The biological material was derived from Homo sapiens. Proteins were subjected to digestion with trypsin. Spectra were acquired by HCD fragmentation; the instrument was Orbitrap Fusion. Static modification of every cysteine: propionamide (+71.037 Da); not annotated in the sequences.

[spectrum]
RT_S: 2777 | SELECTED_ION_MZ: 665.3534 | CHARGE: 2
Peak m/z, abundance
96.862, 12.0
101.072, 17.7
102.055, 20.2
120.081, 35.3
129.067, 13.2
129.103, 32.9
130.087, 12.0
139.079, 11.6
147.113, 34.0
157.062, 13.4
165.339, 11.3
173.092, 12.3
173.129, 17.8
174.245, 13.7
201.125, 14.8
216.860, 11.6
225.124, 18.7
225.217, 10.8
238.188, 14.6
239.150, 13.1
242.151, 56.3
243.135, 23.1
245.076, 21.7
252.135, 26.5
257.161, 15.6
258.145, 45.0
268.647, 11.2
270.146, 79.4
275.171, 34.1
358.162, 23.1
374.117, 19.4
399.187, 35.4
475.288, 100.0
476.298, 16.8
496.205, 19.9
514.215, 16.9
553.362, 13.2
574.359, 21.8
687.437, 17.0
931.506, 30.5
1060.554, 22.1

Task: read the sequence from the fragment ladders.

The precursor ion at m/z 665.3534 carries charge 2+, so its neutral mass is 1328.692 Da.

y series | from C-terminus | start H2O + H+ (19.018):
y1 147.113: +128.095 = K
y2 275.171: +128.058 = Q
y4 475.288: +200.117 = a gap that fits L/I + S, or T + V (order open)
y5 574.359: +99.071 = V
y6 687.437: +113.078 = L/I
y8 931.506: +244.069 = a gap that fits D + E, or M(+15.99) + P (order open)
y9 1060.554: +129.048 = E
From the end of the y ladder to the whole peptide (MH+): 269.15 = an open gap

Series: b; read from: N-terminus; start: a proton (1.007):
b1 157.062: +156.055 = Q with the terminal +27.99
b2 270.146: +113.084 = L/I
b3 399.187: +129.041 = E
b4 514.215: +115.028 = D

Between the cleavages of b 514.215 and y 687.437, by the precursor mass: 129.05 = E

Putting the steps together: (fo)-QLEDELV<gap 200.117>QK. This is not a full sequence. Any L could be I.

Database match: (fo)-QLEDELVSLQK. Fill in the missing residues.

- SL: calculated 200.116, observed 200.117
Its calculated mass is 1328.682 Da, and the precursor gives 1328.692.

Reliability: 0.90
Peak identities: imm. Q (101.072), imm. E (102.055), a1 (129.067), y1-H2O (129.103), y1-NH3 (130.087), y1 (147.113), b1 (157.062), internal-SL-CO (173.129), internal-SL (201.125), internal-LE-H2O (225.124), a2 (242.151), internal-LE (243.135), internal-ED (245.076), b2-H2O (252.135), y2-H2O (257.161), y2-NH3 (258.145), b2 (270.146), y2 (275.171), internal-LED (358.162), internal-EDE (374.117), b3 (399.187), y4 (475.288), b4-H2O (496.205), b4 (514.215), y5 (574.359), y6 (687.437), y8 (931.506), y9 (1060.554)